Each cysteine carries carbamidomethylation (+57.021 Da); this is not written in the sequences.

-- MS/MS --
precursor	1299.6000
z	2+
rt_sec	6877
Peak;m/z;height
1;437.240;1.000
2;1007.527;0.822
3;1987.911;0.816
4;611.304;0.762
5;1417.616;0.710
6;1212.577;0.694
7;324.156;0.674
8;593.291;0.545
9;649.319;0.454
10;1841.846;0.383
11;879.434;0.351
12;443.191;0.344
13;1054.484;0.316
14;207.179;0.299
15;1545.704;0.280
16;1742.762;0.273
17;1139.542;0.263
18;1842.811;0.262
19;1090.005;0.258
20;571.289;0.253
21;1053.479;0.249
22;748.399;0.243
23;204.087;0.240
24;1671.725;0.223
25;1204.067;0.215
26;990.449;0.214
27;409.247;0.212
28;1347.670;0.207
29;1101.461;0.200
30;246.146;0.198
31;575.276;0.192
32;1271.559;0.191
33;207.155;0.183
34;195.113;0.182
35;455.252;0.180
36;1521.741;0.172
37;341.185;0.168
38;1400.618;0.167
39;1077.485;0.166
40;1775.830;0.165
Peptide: SSPPELPDVMKPQDSGSSANEQAVQ (confidence 0.90)
Mods: none | Molecular formula: C107H172N30O43S | Theoretical neutral mass: 2597.1915 Da | Share of listed intensity explained: 61% | Bond coverage: 8 of 24 | Source protein: Elongin-B (ELOB, Q15370) | Organism: Homo sapiens | Observed mass: 2597.185 Da | Stretches of unproven order: P3-L6, P7-D8, V9-M10, P12-D14, G16-A23, V24-Q25
Fragment annotation: 437.240: int PPEL, 1987.911: y(19), 611.304: b(6), 1417.616: y(14), 1212.577: y(23)(2+), 324.156: int PPE, 593.291: b(6)-18, 649.319: int PPELPD, 443.191: int ANEQ, 1054.484: b(10)+i, 1545.704: y(15), 571.289: int PDVMK, 1053.479: b(10), 1204.067: y(23)-17(2+), 990.449: y(10), 246.146: y(2), 1521.741: b(14), 1400.618: y(14)-17, 1077.485: y(11), 1775.830: y(17)

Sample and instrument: Organism(s): Homo sapiens. Fragmentation was done with HCD.